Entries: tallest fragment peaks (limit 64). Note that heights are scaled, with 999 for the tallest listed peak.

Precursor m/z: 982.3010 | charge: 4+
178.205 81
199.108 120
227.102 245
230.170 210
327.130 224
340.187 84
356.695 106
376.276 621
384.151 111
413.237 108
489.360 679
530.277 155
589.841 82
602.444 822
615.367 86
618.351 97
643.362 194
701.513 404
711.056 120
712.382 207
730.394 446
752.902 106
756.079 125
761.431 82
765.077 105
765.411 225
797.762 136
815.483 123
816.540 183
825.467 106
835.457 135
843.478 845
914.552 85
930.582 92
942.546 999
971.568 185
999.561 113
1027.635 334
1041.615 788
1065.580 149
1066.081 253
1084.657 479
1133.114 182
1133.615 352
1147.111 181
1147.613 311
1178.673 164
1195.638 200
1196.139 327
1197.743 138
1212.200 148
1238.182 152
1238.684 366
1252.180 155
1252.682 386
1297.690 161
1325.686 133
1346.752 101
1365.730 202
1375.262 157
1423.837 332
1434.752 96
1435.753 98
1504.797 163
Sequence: [+229.1629]-GENLSLVVHGPGDIRLENYPIPELGPNDVLLK[+229.1629]
Chance of being right: 99%
Molecular formula: C172[13C]8H291N43[15N]2O52; Monoisotopic mass: 3925.1719 Da; Precursor mass error: +0.8 ppm; Share of listed intensity explained: 79%; Cleavages seen: 22 of 31; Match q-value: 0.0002; Taxon: Mus musculus; Precursor neutral mass: 3925.175 Da; Residues the ladder does not order: G1-N3, P11-D13, I14-N18, P22-E23
Assigned peaks: 376.28 (y1 +K[+229.1629]) | 489.36 (y2 +L) | 602.44 (y3 +L) | 701.51 (y4 +V) | 816.54 (y5 +D) | 930.58 (y6 +N) | 1027.64 (y7 +P) | 1084.66 (y8 +G) | 1197.74 (y9 +L) | 1423.84 (y11 +PE) | 530.28 (b3 +[+229.1629]-GEN) | 643.36 (b4 +L) | 730.39 (b5 +S) | 843.48 (b6 +L) | 942.55 (b7 +V) | 1041.62 (b8 +V) | 1178.67 (b9 +H) | 589.84 (b9^2+) | 618.35 (b10^2+ +G) | 1504.80 (b13 +PGD) | 752.90 (b13^2+) | 1065.58 (b18^2+) | 1147.11 (b19^2+ +Y) | 765.08 (b19^3+) | 1195.64 (b20^2+ +P) | 1252.18 (b21^2+ +I) | 712.38 (b5-H2O) | 825.47 (b6-H2O) | 999.56 (b17-H2O^2+) | 615.37 (a4) | 815.48 (a6) | 914.55 (a7) | 199.11 (internal-PE-CO) | 227.10 (internal-PE) | 327.13 (internal-PND) | 340.19 (internal-IPE) | 384.15 (internal-GPND) | 230.17 (whole tag) | 765.41 (b19^3+ iso1) | 1066.08 (b18^2+ iso1) | 1147.61 (b19^2+ iso1) | 1196.14 (b20^2+ iso1) | 1252.68 (b21^2+ iso1)

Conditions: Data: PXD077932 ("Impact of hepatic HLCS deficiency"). Sample organism: Mus musculus. Sample conditions: run type: fraction series; material: liver; genotype: Hlcs floxed; time: 24 h fasted; tmt mix: eGFP-injected control and iCre-injected Hlcs liver knockout; fraction: 6. Peptides were produced with trypsin as the protease. MS2 spectra: HCD, acquired on Orbitrap Fusion Lumos.